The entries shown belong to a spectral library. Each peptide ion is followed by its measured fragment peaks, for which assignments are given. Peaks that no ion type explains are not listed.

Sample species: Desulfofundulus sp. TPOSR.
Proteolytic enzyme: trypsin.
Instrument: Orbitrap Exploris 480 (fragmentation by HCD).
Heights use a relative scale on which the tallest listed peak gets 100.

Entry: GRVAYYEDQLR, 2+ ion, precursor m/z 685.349
101.07 8 (immonium Q)
158.09 10 (y1-NH3)
175.12 43 (y1)
197.10 37 (b2-NH3)
214.13 20 (b2)
271.18 7 (y2-NH3)
296.17 16 (b3-NH3)
367.21 8 (b4-NH3)
416.26 80 (y3)
531.29 26 (y4)
547.30 11 (b5)
660.33 13 (y5)
676.84 22 (parent-NH3^2)
710.36 10 (b6)
823.40 33 (y6)
839.41 22 (b7)
954.44 100 (b8)
986.45 33 (y7)
1057.50 38 (y8)
1082.51 24 (b9)
1156.58 39 (y9)
1167.58 19 (a10)
1195.58 14 (b10)
Certainty: 0.99